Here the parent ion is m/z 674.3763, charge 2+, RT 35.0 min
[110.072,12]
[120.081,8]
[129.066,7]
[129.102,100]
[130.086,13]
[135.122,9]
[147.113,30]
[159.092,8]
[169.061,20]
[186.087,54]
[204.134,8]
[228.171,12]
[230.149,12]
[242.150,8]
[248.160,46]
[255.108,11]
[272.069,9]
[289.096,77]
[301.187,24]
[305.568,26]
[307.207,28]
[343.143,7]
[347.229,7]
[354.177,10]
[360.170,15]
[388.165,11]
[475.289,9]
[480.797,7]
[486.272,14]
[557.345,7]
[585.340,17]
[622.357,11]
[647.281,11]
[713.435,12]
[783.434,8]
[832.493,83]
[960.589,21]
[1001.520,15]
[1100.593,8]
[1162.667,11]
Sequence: GQCVKPLFGAVTK
Probability correct: 99%
Formula: C61H102N16O16S
Calculated mass: 1346.7380 Da
Precursor error: +0.0 ppm
Intensity explained: 77%
Cleavages seen: 9 of 12
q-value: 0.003
Species: Mus musculus
Measured neutral mass: 1346.738 Da
Residues the ladder does not order: G1-Q2, P6-L7, G9-A10
Peak assignments:
* 147.113 = y1
* 248.160 = y2
* 347.229 = y3
* 475.289 = y5
* 622.357 = y6
* 832.493 = y8
* 960.589 = y9
* 480.797 = y9^2+
* 1162.667 = y11
* 186.087 = b2
* 289.096 = b3
* 388.165 = b4
* 1001.520 = b10
* 1100.593 = b11
* 129.102 = y1-H2O
* 130.086 = y1-NH3
* 230.149 = y2-H2O
* 169.061 = b2-NH3
* 272.069 = b3-NH3
* 360.170 = a4
* 129.066 = internal GA
* 228.171 = internal VK
* 486.272 = internal PLFGA
* 585.340 = internal PLFGAV
* 120.081 = Imm-F

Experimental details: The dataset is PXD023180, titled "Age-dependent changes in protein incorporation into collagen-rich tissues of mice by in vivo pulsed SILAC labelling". The sample under study is from Mus musculus. Experimental condition: treatment: pulsed SILAC heavy lysine diet. The protease here was trypsin. Fragmentation type: HCD.